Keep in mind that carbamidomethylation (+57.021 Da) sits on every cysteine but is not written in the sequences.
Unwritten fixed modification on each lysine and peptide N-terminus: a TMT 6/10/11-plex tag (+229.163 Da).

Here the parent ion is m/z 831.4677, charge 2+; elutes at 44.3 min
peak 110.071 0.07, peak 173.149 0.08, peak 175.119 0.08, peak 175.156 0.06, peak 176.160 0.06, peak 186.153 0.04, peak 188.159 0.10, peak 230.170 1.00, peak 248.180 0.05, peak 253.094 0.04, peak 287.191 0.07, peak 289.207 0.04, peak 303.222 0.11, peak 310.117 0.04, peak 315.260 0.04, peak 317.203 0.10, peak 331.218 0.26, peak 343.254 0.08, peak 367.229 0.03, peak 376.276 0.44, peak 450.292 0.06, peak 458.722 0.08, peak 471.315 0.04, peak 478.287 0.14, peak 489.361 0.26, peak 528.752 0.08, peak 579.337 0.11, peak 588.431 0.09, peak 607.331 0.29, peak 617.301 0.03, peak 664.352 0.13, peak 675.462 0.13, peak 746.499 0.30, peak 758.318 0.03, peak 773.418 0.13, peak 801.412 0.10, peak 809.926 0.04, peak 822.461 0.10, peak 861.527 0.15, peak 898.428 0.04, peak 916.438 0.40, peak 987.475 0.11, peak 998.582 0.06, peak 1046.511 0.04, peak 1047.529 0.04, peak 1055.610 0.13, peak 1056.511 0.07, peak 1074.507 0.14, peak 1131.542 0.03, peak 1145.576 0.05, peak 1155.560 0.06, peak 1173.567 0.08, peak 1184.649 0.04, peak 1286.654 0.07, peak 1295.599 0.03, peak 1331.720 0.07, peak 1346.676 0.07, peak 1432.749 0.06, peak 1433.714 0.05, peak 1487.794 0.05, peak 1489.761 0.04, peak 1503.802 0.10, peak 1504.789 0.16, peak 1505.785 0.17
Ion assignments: 376.28 -> y1+ +K, 489.36 -> y2+ +L, 588.43 -> y3+ +V, 675.46 -> y4+ +S, 746.50 -> y5+ +A, 861.53 -> y6+ +D, 998.58 -> y7+ +H, 1055.61 -> y8+ +G, 1184.65 -> y9+ +E, 1331.72 -> y10+ +F, 331.22 -> b1+ +T, 478.29 -> b2+ +F, 607.33 -> b3+ +E, 664.35 -> b4+ +G, 801.41 -> b5+ +H, 916.44 -> b6+ +D, 458.72 -> b6++, 987.48 -> b7+ +A, 1074.51 -> b8+ +S, 1173.57 -> b9+ +V, 1286.65 -> b10+ +L, 898.43 -> b6-H2O+, 528.75 -> b8-H2O++, 1155.56 -> b9-H2O+, 303.22 -> a1+, 450.29 -> a2+, 579.34 -> a3+, 773.42 -> a5+, 1046.51 -> a8+, 1145.58 -> a9+, 822.46 -> precursor-H2O++, 253.09 -> int(HD), 310.12 -> int(GHD), 110.07 -> imm. H, 230.17 -> intact tag
Ranked matches:
#1 TFEGHDASVLK | 99%
Theoretical neutral mass: 1660.9190 Da; Precursor error: +1.1 ppm; Explained intensity: 74%; Bonds covered: 10 of 10; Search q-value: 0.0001; Precursor neutral mass: 1660.921 Da

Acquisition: Organisms in this study: Homo sapiens and Mus musculus. Recorded for this sample: method: TMT isobaric labelling, high pH reversed-phase fractionation, nanoLC-MS/MS DDA; fraction: fraction 11. The digesting enzyme was trypsin. Fragmentation by HCD.